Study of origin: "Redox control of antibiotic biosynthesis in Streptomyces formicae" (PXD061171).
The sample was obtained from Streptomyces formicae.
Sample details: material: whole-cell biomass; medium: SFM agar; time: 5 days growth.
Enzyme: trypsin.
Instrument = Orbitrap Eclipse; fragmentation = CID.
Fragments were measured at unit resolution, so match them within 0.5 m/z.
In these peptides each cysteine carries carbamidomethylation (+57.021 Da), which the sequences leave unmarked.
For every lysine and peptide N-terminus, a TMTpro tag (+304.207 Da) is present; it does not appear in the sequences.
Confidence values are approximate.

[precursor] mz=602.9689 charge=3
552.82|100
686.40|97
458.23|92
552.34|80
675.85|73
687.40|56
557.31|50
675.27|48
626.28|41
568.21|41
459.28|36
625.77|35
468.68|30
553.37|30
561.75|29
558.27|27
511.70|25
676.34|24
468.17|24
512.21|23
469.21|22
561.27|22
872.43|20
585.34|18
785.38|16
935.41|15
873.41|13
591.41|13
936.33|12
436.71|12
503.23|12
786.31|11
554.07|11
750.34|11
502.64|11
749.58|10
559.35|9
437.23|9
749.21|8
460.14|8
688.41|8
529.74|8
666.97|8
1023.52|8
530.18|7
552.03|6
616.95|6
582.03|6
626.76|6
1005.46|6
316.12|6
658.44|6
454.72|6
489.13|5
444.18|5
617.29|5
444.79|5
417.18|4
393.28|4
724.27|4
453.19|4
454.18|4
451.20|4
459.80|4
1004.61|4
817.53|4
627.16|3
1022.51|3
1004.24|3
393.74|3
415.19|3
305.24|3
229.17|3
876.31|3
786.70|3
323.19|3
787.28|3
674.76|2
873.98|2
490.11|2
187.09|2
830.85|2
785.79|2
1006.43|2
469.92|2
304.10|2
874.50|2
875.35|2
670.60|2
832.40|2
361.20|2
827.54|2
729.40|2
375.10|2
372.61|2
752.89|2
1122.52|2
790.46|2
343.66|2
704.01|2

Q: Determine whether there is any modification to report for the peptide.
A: None.

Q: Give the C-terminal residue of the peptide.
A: It is arginine (R).

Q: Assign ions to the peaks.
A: 686.40: y6 | 458.23: y4 | 552.34: b8-H2O++ | 687.40: y6 isotope | 557.31: y5 | 675.27: b10++ or b4-NH3 | 626.28: b9++ | 459.28: y4 isotope | 561.75: b8++ | 511.70: b7++ | 872.43: y8 | 785.38: y7 | 935.41: b6 | 873.41: y8 isotope | 436.71: y8++ | 529.74: y9++ | 1005.46: b7-NH3 | 393.28: y7++ | 1022.51: b7 | 1006.43: b7-NH3 isotope | 304.10: y2 | 361.20: y3

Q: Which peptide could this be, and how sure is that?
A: TDNGGWSVEVPGER (0.99)

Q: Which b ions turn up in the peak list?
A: b6, b7, b8 and b9.